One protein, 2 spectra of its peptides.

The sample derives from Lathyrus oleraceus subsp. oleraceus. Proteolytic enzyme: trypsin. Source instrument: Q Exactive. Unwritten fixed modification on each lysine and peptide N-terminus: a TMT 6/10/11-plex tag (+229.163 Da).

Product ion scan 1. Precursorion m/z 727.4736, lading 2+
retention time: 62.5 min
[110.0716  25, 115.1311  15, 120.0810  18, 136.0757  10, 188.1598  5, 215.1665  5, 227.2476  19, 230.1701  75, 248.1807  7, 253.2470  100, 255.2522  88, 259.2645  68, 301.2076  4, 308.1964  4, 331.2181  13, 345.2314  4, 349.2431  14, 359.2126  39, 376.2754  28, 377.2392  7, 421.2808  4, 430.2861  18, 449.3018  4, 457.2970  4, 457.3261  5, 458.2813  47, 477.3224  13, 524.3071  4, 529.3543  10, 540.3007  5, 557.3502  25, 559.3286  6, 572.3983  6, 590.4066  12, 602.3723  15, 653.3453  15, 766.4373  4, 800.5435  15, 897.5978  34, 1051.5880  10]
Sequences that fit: {"EVVPPILTK": "99%"}
Peak annotations: {"whole tag": 230.1701, "int PPI": 308.1964, "a1+": 331.2181, "b1+": 359.2126, "y1+": 376.2754, "int PPIL": 421.2808, "a2+": 430.2861, "y6++": 449.3018, "b2+": 458.2813, "y2+": 477.3224, "a3+": 529.3543, "b3+": 557.3502, "y3-H2O+": 572.3983, "y3+": 590.4066, "y5+": 800.5435, "y6+": 897.5978}

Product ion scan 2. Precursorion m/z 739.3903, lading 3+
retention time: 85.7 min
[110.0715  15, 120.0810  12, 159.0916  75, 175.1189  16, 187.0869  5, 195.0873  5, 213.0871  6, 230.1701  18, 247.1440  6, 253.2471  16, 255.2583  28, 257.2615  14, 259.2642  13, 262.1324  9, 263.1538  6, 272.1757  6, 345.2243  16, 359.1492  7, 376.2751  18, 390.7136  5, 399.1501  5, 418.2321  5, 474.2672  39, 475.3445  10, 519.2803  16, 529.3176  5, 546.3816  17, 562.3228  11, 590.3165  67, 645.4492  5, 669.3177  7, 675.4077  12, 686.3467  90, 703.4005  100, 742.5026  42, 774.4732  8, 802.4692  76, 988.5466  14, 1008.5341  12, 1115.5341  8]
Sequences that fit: {"GMTALVWLGSAVDPDEGIR": "99%"}
Peak annotations: {"immonium W": 159.0916, "y1+": 175.1189, "int DP": 213.0871, "whole tag": 230.1701, "y3+": 345.2243, "int PDEG": 399.1501, "b2+": 418.2321, "y4+": 474.2672, "b3+": 519.2803, "a4+": 562.3228, "b4+": 590.3165, "y6-NH3+": 669.3177, "a5+": 675.4077, "y6+": 686.3467, "b5+": 703.4005, "a6+": 774.4732, "b6+": 802.4692, "b7+": 988.5466, "y11+": 1115.5341}

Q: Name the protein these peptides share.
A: Citrate synthase (KIW84_013593, A0A9D5GYC5, Pisum sativum).

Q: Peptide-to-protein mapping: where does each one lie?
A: GMTALVWLGSAVDPDEGIR (81-99), EVVPPILTK (389-397).

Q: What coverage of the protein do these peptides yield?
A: Coverage 6% (28/472 residues).